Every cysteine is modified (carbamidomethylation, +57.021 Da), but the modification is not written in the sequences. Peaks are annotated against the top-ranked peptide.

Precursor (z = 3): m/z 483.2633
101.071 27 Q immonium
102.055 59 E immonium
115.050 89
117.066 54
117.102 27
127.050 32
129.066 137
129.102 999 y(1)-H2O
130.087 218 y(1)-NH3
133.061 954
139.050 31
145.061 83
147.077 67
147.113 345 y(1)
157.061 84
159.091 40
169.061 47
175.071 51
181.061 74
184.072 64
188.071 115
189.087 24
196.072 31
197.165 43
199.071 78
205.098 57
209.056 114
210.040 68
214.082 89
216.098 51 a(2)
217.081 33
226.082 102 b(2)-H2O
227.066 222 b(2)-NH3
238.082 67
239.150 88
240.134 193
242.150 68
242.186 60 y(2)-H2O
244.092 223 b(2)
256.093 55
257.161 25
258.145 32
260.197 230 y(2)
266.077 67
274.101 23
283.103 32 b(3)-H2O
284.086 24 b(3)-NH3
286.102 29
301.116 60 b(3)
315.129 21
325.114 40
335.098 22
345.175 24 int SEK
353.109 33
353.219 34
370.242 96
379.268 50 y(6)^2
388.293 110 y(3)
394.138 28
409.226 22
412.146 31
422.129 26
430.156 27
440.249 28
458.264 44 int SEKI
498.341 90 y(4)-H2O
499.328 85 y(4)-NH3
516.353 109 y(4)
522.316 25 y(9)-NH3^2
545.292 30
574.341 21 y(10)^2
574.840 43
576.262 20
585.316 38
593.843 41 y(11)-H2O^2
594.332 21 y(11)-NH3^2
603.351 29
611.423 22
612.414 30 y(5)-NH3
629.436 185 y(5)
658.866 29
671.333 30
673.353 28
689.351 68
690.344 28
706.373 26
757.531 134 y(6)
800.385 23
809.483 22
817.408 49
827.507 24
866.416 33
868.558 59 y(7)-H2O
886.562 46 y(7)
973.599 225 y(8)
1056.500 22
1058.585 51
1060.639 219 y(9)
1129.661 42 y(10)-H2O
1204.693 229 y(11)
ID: DQGSSSEKIQKLK
Conf.: very strong, 99%
Formula: C60H106N18O23
Calculated mass: 1446.7678 Da
Error: +0.2 ppm
Explained intensity: 52%
Bond coverage: 11 of 12
Species: Bos taurus
Neutral mass: 1446.768 Da
Specificity: one end was not made by the enzyme

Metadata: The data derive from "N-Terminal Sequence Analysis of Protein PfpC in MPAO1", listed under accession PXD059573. The sample was sourced from Pseudomonas aeruginosa PAO1. Gel band destained, reduced with DTT, alkylated with iodoacetamide, digested in-gel with trypsin, chymotrypsin or Glu-C, peptides extracted with acetonitrile and formic acid; LC-MS/MS on Q Exactive HF. Recorded for this sample: strain: MPAO1; extract: in-gel protease digest. Enzymatic digestion was performed using chymotrypsin. Tandem mass spectra were obtained on Q Exactive HF.